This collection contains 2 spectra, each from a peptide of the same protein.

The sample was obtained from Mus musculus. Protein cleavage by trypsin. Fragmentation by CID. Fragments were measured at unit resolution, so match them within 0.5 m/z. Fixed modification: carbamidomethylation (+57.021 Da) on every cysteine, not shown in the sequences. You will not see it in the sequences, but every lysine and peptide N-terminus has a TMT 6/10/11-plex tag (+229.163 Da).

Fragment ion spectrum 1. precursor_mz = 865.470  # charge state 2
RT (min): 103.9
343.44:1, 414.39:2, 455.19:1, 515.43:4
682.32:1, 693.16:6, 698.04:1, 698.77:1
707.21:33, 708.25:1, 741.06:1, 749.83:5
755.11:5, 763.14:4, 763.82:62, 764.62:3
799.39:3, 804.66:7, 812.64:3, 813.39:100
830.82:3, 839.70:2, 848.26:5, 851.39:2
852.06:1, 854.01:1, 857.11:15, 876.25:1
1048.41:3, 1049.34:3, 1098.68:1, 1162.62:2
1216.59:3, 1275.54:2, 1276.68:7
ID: LATPTYGDLNHLVS
Confidence: 99%
Also possible: n/a
Annotated peaks: 515.43 is b3; 707.21 is b11²⁺; 763.82 is b12²⁺; 813.39 is b13²⁺; 1048.41 is b8

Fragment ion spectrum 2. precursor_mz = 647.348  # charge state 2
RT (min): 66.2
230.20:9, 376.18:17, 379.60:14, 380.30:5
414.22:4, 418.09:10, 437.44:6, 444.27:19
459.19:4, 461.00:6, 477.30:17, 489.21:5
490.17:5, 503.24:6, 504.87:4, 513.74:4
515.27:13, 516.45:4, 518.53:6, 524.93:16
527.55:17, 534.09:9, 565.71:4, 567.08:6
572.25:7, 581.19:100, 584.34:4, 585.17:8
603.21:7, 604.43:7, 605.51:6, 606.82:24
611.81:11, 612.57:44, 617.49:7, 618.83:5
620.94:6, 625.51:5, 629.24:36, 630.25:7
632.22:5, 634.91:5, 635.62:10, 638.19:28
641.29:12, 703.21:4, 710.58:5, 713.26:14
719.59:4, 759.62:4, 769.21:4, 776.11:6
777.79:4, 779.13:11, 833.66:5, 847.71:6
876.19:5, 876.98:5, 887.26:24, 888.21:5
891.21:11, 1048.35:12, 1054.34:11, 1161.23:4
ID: LATPTYGDLN
Confidence: 95%
Also possible: n/a
Annotated peaks: 414.22 is b2; 418.09 is y4; 515.27 is b3; 516.45 is b3 13C; 581.19 is y5; 584.34 is a4; 612.57 is b4; 638.19 is p-H2O²⁺; 713.26 is b5; 779.13 is y7; 1048.35 is b8

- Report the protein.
  Tubulin beta-3 chain (Tubb3, Q9ERD7).

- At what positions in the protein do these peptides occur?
  LATPTYGDLN (217-226), LATPTYGDLNHLVS (217-230).

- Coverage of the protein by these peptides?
  They cover 3% of the protein, 14 of its 450 residues.